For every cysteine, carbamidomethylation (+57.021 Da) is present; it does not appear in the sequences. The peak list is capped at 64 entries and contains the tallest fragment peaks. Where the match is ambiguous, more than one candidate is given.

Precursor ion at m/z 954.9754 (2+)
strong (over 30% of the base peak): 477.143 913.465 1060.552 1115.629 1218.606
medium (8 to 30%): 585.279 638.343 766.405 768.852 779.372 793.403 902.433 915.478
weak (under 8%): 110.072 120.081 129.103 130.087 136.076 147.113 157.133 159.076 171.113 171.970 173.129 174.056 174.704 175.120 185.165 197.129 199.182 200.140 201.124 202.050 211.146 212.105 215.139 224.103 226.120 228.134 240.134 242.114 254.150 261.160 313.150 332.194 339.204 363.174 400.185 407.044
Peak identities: 147.113 -> y1 +K, 332.194 -> y3 +GQ, 766.405 -> y7, 913.465 -> y8 +F, 1060.552 -> y9 +F, 1218.606 -> y11 +SA, 129.103 -> y1-H2O, 130.087 -> y1-NH3, 242.114 -> b3-H2O, 313.150 -> b4-H2O, 400.185 -> b5-H2O, 120.081 -> imm. F
Sequence: ATSASSSVSAFFSSLFGQK [0.90]
Calculated monoisotopic mass: 1907.9265 Da
Precursor error: +5.1 ppm
Intensity explained: 34%
Source protein: Uncharacterized protein (BN1205_107540, B6KRA8)
Position in protein: 334-352
Stretches of unproven order: A1-V8, S9-A10, S13-F16, G17-Q18

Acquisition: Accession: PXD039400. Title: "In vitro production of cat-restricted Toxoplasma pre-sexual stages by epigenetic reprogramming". The study covers Homo sapiens and Toxoplasma gondii RH. Experimental condition: strain: RH AP2XII-1 mAID / AP2XI-2 mAID; material: infected human foreskin fibroblast cells; genotype: AP2XII-1 and AP2XI-2 conditional double knockdown (auxin-inducible degron); treatment: indole-3-acetic acid (AP2 depletion); time: 48 h; medium: DMEM with 10% fetal bovine serum. enzyme=trypsin. Which instrument? Q Exactive HF.